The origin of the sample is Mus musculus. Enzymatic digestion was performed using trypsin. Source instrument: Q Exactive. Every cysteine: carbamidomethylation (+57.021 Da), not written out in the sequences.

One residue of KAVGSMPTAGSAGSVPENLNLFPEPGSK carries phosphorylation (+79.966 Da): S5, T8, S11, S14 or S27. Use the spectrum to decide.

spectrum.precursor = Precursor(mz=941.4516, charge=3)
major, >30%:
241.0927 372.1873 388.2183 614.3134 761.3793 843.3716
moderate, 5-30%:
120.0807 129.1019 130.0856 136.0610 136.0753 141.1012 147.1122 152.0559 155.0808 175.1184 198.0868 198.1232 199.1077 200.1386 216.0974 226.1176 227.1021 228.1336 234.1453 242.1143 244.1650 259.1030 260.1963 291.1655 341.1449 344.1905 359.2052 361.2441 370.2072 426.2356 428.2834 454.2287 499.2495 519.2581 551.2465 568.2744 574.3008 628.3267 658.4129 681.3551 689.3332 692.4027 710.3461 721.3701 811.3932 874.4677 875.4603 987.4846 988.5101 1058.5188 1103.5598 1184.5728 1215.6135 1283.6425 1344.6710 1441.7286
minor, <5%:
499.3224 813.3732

Modification at S14 explains b(11) at 987.4846 and b(12) at 1058.5188; modification at S11 does not. The signal assigned to b(11) at 987.4846 and b(12) at 1058.5188 is compatible with S14 and not with T8. What is seen for b(6) at 574.3008, b(11) at 987.4846 and b(12) at 1058.5188 fits S14 and does not fit S5. The modification is assigned to S14: KAVGSMPTAGSAGS(+79.97)VPENLNLFPEPGSK.

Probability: 95%
Peak labels: y(1) = 147.11; y(2) = 234.15; y(3) = 291.17; y(4) = 388.22; y(6) = 614.31; y(7) = 761.38; y(8) = 874.47; y(9) = 988.51; y(12) = 1344.67; y(13) = 1441.73; y(13)++ = 721.37; b(2) = 200.14; b(6) = 574.30; b(11) = 987.48; b(12) = 1058.52; y(1)-H2O = 129.10; y(1)-NH3 = 130.09; y(4)-H2O = 370.21; y(5)-H2O = 499.25; y(7)-H2O++ = 372.19; b(3)-H2O++ = 141.10; b(5)-NH3 = 426.24; b(14)-H3PO4 = 1184.57; b(15)-H3PO4 = 1283.64; PG internal = 155.08; AGS-H2O internal = 198.09; PT internal = 199.11; AGS internal = 216.10; PE internal = 227.10; NL internal = 228.13; PGS internal = 242.11; PEN internal = 341.14; PENL internal = 454.23; PENLN internal = 568.27; PENLNL internal = 681.36; imm. F = 120.08